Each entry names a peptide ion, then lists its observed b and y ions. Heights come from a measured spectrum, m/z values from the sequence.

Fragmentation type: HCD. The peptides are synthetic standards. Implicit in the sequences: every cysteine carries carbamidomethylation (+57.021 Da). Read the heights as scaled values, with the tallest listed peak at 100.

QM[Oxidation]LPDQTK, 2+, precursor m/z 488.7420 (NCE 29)
147.11	15	y1+
248.16	9	y2+
276.10	9	b2+
294.65	10	y5++
351.20	3	y6++
376.22	8	y3+
491.25	11	y4+
588.30	100	y5+
701.38	33	y6+
848.42	2	y7+

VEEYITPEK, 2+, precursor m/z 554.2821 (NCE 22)
147.11	2	y1+
229.12	84	b2+
358.16	20	b3+
373.21	23	y3+
440.23	2	y7++
474.26	31	y4+
504.75	5	y8++
521.22	10	b4+
587.34	19	y5+
634.31	8	b5+
735.36	4	b6+
750.40	30	y6+
879.45	100	y7+
1008.49	18	y8+

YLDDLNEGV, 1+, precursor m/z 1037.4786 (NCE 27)
277.15	21	b2+
392.18	21	b3+
418.19	34	y4+
507.21	91	b4+
531.28	15	y5+
620.29	49	b5+
734.34	53	b6+
761.33	9	y7+
863.38	100	b7+
920.40	15	b8+

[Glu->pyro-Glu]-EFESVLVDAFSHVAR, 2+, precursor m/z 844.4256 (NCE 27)
175.12	7	y1+
246.16	13	y2+
259.11	12	b2+
345.22	8	y3+
388.15	21	b3+
394.21	1	y7++
451.73	3	y8++
475.18	34	b4+
482.28	11	y4+
501.26	7	y9++
557.80	28	y10++
569.32	24	y5+
574.25	53	b5+
607.34	11	y11++
650.85	15	y12++
687.33	47	b6+
715.38	5	y13++
716.38	23	y6+
786.40	13	b7+
787.42	36	y7+
901.43	2	b8+
902.45	100	y8+
972.47	3	b9+
1001.52	76	y9+
1114.60	76	y10+
1213.67	6	y11+
1300.70	3	y12+
1343.63	1	b12+
1442.70	3	b13+
1513.73	3	b14+

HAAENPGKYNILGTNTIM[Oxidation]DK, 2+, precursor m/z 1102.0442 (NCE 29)
147.11	2	y1+
209.10	52	b2+
280.14	21	b3+
409.18	82	y3+
522.26	12	y4+
523.23	100	b5+
620.28	5	b6+
623.31	11	y5+
677.30	11	b7+
737.35	12	y6+
790.89	6	b15++
805.40	23	b8+
838.40	8	y7+
840.93	15	y15++
841.42	16	b16++
895.42	46	y8+
897.96	17	b17++
962.48	9	y17++
968.46	11	b9+
971.48	12	b18++
998.00	43	y18++
1008.50	30	y9+
1028.99	43	b19++
1033.51	25	y19++
1082.50	14	b10+
1121.59	11	y10+
1195.59	30	b11+
1235.63	15	y11+
1308.67	35	b12+
1365.69	6	b13+
1398.69	20	y12+
1466.74	4	b14+
1526.79	3	y13+
1580.78	7	b15+
1680.86	27	y15+
1681.83	13	b16+
1794.91	13	y16+

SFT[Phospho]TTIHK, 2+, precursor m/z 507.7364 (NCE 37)
147.11	50	y1+
235.11	28	b2+
284.17	100	y2+
397.26	18	y3+
416.12	8	b3+
498.30	25	y4+
599.35	41	y5+